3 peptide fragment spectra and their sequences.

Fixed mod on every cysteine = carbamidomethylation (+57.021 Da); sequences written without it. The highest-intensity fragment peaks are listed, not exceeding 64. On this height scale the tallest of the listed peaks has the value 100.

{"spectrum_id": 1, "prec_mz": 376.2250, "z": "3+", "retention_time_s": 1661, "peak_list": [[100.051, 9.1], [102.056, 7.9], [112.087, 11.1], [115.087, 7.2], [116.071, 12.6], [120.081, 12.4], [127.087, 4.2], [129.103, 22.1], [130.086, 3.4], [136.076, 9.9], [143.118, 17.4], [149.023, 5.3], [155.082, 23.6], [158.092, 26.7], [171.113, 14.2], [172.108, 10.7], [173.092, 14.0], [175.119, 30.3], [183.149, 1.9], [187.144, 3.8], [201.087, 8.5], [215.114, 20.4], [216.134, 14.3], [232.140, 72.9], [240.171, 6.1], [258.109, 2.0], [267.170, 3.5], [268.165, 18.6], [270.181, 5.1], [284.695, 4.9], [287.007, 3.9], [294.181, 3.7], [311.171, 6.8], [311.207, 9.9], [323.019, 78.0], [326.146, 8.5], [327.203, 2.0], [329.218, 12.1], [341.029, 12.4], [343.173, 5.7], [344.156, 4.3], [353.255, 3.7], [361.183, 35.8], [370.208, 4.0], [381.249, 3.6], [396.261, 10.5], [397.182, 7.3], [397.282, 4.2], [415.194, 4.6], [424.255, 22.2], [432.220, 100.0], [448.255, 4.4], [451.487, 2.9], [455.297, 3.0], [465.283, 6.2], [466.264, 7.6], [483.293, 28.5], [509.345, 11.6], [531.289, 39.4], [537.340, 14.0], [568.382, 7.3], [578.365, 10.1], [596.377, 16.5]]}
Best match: SKLPGIVAEGR [0.99]
Elemental formula: C49H87N15O15; Protein's organism: Equus caballus
Fragment matches: immonium E (102.056) | immonium R-NH3 (112.087) | int PG-CO (127.087) | int GI-CO (143.118) | int PG (155.082) | y(1)-NH3 (158.092) | int GI (171.113) | int AE-CO (173.092) | y(1) (175.119) | int AE (201.087) | y(2)-NH3 (215.114) | b(2) (216.134) | y(2) (232.140) | int AEG (258.109) | int LPG (268.165) | int GIV (270.181) | b(3)-H2O (311.207) | b(3) (329.218) | y(3)-H2O (343.173) | y(3)-NH3 (344.156) | y(3) (361.183) | int LPGI (381.249) | int KLPG (396.261) | y(4)-NH3 (415.194) | y(4) (432.220) | a(5) (455.297) | b(5)-H2O (465.283) | b(5)-NH3 (466.264) | b(5) (483.293) | y(5) (531.289) | a(6) (568.382) | b(6)-H2O (578.365) | b(6) (596.377)

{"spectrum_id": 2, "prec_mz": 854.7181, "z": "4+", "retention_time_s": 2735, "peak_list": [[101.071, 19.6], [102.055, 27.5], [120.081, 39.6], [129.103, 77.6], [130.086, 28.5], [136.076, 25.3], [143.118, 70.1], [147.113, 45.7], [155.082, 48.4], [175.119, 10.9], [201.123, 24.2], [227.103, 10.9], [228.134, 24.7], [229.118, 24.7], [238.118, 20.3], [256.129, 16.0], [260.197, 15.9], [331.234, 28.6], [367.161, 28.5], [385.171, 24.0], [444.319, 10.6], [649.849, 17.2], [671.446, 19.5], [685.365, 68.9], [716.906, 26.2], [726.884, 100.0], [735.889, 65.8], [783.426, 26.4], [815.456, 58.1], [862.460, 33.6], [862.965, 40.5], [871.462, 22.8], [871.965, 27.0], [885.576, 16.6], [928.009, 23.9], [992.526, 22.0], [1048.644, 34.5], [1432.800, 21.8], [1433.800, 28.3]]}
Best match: EVVPRPHPGVTEATITGLEPGTEYTIQVIAIK [0.90]
Elemental formula: C154H251N39O48; Protein's organism: Equus caballus
Fragment matches: immonium Q (101.071) | a(1) (102.055) | y(1)-H2O (129.103) | y(1)-NH3 (130.086) | immonium Y (136.076) | y(1) (147.113) | int PG (155.082) | a(2) (201.123) | int EP (227.103) | int QV (228.134) | b(2) (229.118) | int PGT-H2O (238.118) | int PGT (256.129) | y(2) (260.197) | y(3) (331.234) | int EPGT (385.171) | y(4) (444.319) | b(12)++ (649.849) | y(6) (671.446) | b(13)++ (685.365) | y(13)++ (716.906) | b(14)-H2O++ (726.884) | b(14)++ (735.889) | b(15)-H2O++ (783.426) | b(7) (815.456) | b(17)-H2O++ (862.460) | b(17)-H2O++ isotope (862.965) | b(17)++ (871.462) | b(17)++ isotope (871.965) | y(8) (885.576) | b(18)++ (928.009) | b(19)++ (992.526) | y(9) (1048.644) | y(13) (1432.800) | y(13) isotope (1433.800)

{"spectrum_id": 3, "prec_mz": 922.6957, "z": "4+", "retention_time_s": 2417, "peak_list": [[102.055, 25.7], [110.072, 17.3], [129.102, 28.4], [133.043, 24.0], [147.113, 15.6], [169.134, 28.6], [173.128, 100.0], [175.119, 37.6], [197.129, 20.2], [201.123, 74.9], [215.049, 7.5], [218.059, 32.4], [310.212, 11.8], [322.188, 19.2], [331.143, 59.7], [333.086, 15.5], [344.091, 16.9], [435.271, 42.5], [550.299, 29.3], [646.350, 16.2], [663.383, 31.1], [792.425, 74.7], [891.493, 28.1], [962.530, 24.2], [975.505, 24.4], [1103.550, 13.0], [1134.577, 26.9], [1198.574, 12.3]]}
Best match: TVIGPDGHKEVTKEVVNSEDGSDCGDAVELDLFR [0.90]
Elemental formula: C155H247N43O59S
Fragment matches: immonium E (102.055) | immonium H (110.072) | immonium C(cam) (133.043) | a(2) (173.128) | y(1) (175.119) | b(2) (201.123) | int CG (218.059) | y(2) (322.188) | int DCG (333.086) | y(3) (435.271) | y(4) (550.299) | y(5)-NH3 (646.350) | y(5) (663.383) | y(6) (792.425) | y(7) (891.493) | y(8) (962.530) | y(10) (1134.577)

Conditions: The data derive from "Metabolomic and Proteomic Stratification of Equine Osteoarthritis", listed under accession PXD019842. Sample from Equus caballus. The peptides come from proteins digested with trypsin. Measured on Q Exactive.